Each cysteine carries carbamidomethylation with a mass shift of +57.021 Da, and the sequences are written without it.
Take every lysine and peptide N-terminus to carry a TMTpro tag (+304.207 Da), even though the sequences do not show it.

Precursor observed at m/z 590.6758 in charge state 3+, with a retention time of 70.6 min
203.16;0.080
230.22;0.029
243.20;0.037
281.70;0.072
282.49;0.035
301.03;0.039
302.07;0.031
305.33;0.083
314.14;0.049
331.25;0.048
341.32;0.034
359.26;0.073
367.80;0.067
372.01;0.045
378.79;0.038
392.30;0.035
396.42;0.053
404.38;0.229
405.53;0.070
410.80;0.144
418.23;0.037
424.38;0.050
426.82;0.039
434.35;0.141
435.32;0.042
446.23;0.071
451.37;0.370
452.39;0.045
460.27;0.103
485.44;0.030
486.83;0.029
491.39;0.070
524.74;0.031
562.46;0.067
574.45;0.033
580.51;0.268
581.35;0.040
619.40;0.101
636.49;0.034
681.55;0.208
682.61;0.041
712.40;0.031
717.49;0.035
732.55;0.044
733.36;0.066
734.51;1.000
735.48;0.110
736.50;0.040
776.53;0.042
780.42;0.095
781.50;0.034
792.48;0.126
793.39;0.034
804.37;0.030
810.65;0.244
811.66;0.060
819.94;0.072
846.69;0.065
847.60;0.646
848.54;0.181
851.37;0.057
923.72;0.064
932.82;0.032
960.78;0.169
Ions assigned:
- y1, 451.37
- y2, 580.51
- y3, 681.55
- y4, 810.65
- y5, 923.72
- b1, 404.38
- b2, 491.39
- b3, 619.40
- b4, 734.51
- b5, 847.60
- b5(2+), 424.38
- b6, 960.78
- y1-NH3, 434.35
- y2-H2O, 562.46
- y4-H2O, 792.48
- b4-NH3, 717.49
- b1+i, 405.53
- y1-NH3+i, 435.32
- y1+i, 452.39
- y2+i, 581.35
- y3+i, 682.61
- b4+i, 735.48
- y4-H2O+i, 793.39
- y4+i, 811.66
- b5+i, 848.54
Match: VSQDLIETEK (99%)
Modified residues: only the fixed ones
Calculated monoisotopic mass: 1769.0068 Da
Explained intensity: 69%
Protein: Isoform 4 of Inhibitor of nuclear factor kappa-B kinase-interacting protein (IKBIP, Q70UQ0-4)
Protein's organism: Homo sapiens
Observed mass: 1769.006 Da

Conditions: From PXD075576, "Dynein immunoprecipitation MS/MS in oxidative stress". The analysed material came from Homo sapiens. Proteins were digested with trypsin. Measured on Orbitrap Eclipse (HCD). Expect fragment mass errors of up to 0.5 m/z.